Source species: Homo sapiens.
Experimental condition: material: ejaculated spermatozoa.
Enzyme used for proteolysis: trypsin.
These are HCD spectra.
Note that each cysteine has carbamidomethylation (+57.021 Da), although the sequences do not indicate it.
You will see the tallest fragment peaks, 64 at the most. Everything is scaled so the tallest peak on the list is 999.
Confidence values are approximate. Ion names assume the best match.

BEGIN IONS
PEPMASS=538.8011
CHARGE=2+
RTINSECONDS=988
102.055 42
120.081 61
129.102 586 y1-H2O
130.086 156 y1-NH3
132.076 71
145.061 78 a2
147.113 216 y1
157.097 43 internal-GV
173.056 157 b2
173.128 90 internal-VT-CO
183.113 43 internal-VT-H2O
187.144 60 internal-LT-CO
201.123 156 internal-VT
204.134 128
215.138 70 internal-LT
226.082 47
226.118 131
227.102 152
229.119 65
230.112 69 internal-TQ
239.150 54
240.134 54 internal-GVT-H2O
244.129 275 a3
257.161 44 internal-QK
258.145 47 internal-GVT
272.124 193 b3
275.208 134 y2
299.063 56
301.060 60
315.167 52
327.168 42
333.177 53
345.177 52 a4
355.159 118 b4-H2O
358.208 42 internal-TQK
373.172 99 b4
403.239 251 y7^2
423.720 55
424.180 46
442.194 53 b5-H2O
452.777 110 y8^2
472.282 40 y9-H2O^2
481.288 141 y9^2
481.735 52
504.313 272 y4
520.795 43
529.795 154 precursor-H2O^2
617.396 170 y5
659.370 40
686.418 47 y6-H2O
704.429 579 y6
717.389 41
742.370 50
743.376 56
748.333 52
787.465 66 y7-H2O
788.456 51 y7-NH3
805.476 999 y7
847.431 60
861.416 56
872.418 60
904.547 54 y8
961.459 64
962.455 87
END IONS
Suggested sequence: N[+0.9840]GVTSLTQKK
Confidence: very high, 99%
Theoretical neutral mass: 1075.5873 Da; Mass error: +0.3 ppm; Intensity explained: 76%; Protein match: Outer dense fiber protein 2 (ODF2, Q5BJF6); Residues: 18-27; Precursor neutral mass: 1075.588 Da